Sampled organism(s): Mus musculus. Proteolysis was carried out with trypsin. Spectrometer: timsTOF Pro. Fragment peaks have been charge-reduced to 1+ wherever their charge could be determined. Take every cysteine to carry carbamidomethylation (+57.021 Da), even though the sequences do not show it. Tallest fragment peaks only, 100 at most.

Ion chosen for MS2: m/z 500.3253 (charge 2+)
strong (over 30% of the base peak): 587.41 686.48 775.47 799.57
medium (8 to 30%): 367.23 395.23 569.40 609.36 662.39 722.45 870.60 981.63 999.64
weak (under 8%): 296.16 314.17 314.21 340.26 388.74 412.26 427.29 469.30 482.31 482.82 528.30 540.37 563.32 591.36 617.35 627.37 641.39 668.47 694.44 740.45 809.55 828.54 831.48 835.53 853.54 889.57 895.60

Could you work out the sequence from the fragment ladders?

Precursor record: m/z 500.3253 | charge 2+ | neutral mass 998.636 Da.

For the y series, read from the C-terminus and start from water plus a proton (19.018):
y ion 587.41: +568.39 = a stretch that the mass alone does not identify
y ion 686.48: +99.07 = V
y ion 799.57: +113.09 = L/I
y ion 870.60: +71.03 = A
The whole peptide (MH+) lies 129.04 above the last y ion, matching E

b series read N-terminus first; origin at a proton (1.007):
b ion 314.17: +313.16 = a stretch that the mass alone does not identify
b ion 627.37: +313.20 = a stretch that the mass alone does not identify
b ion 740.45: +113.08 = L/I
b ion 853.54: +113.09 = L/I
What remains between the final b ion and the whole peptide (MH+, less water)? 128.09 = K

From b 627.37, y 587.41 and the neutral mass: 214.13 = maybe L/I + T; order not shown

These steps get as far as EALV[214.13]LLK, leaving the gaps open. Mass does not tell L from I, so L stands for either.

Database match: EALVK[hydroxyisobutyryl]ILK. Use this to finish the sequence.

K[hydroxyisobutyryl] weighs 214.132, for the gap of 214.13.
The peptide's calculated mass is 998.638 Da.

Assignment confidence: probable, 90%
Interpreted peaks: y4 at 587.41, y5 at 686.48, y6 at 799.57, y7 at 870.60, b3 at 314.17, b5 at 627.37, b6 at 740.45, b7 at 853.54, y4-H2O at 569.40, y7-NH3++ at 427.29, b3-H2O at 296.16, b4-H2O at 395.23, b5-H2O at 609.36, b6-H2O at 722.45, b7-H2O at 835.53, precursor at 999.64, internal LVK[hydroxyisobutyryl]I at 540.37